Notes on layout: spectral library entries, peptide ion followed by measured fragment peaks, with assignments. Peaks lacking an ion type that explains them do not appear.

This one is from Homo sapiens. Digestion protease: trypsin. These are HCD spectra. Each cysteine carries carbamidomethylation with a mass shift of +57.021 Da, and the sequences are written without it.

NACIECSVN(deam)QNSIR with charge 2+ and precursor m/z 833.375
186.088(5) [b2]
201.122(7) [int SI]
225.124(6) [int IE-18]
232.075(6) [int AC]
243.133(7) [int IE]
329.091(7) [b3-17]
346.117(58) [b3]
403.164(8) [int CIE]
489.277(24) [y4]
617.336(42) [y5]
732.362(74) [y6]
831.435(11) [y7]
918.464(36) [y8]
1078.494(55) [y9]
1189.525(11) [y10-18]
1207.536(100) [y10]
1320.618(38) [y11]
Estimated probability: 0.95
Next best: NACIECSVNQ(deam)NSIR (0.05)